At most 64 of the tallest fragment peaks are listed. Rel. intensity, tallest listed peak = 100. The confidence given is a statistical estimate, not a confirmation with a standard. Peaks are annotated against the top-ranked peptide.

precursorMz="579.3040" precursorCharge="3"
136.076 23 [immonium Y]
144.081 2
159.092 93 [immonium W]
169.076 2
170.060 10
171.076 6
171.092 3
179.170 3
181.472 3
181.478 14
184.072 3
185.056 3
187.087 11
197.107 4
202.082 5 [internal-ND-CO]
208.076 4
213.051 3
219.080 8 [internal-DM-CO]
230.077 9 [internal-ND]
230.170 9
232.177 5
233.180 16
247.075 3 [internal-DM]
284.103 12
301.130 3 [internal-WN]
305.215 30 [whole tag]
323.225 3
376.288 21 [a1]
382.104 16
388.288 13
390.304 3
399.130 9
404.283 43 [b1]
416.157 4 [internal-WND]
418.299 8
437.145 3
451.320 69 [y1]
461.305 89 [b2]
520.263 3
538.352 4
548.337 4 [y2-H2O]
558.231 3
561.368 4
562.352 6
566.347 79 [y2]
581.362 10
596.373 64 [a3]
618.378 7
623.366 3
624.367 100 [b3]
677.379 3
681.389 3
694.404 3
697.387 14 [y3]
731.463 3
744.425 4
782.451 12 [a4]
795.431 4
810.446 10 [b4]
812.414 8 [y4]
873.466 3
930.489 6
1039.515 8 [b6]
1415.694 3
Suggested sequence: [TMTpro]-VGYWNDMDK[TMTpro] 99%
Modifications: a TMTpro tag on the N-terminus and a TMTpro tag on K9
Molecular formula: C66[13C]14H120N14[15N]4O22S
Calculated monoisotopic mass: 1734.8896 Da
Precursor error: +0.3 ppm
Explained intensity: 75%
Bonds covered: 8 of 8
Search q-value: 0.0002
Precursor neutral mass: 1734.890 Da

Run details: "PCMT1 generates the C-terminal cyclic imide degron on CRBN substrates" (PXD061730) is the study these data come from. The study covers Homo sapiens and Mus musculus. Conditions of this sample: run type: fraction series; material: hippocampus; tmt channels: wild type and Crbn knockout mice (4 each); fraction: 10. Proteolysis: trypsin. Recorded with HCD fragmentation (instrument: Orbitrap Eclipse).